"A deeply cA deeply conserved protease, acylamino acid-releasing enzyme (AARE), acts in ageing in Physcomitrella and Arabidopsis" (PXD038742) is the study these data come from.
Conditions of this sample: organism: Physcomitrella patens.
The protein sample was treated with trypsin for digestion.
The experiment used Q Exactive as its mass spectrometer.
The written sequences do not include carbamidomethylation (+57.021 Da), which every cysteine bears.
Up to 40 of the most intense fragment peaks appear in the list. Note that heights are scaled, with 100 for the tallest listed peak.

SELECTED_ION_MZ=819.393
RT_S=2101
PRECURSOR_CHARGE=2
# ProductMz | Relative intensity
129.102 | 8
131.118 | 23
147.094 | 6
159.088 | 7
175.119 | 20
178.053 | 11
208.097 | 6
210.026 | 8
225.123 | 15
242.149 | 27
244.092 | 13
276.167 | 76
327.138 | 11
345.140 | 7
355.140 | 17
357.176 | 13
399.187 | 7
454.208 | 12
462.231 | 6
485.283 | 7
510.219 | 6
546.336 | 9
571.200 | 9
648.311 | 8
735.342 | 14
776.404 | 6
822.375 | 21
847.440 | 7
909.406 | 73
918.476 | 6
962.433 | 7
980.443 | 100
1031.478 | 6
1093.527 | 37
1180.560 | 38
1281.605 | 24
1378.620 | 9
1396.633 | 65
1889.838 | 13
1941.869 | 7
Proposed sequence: LQDTSLASSSWADTR
P(correct): 99%
Alternative assignments: none
Molecular formula: C68H108N20O27; Monoisotopic mass: 1636.7693 Da; Backbone bonds with an ion: 12 of 14; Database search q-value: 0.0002; From protein: Gamma-tubulin complex component (LOC112288988, A0A2K1JW52); Residues: 599-613; Measured neutral mass: 1636.771 Da
Identified fragments: 175.119 = y1 | 276.167 = y2 | 462.231 = y4 | 648.311 = y5 | 735.342 = y6 | 822.375 = y7 | 909.406 = y8 | 980.443 = y9 | 1093.527 = y10 | 1180.560 = y11 | 1281.605 = y12 | 1396.633 = y13 | 242.149 = b2 | 357.176 = b3 | 962.433 = y9-H2O | 1378.620 = y13-H2O | 225.123 = b2-NH3 | 244.092 = internal QD | 345.140 = internal QDT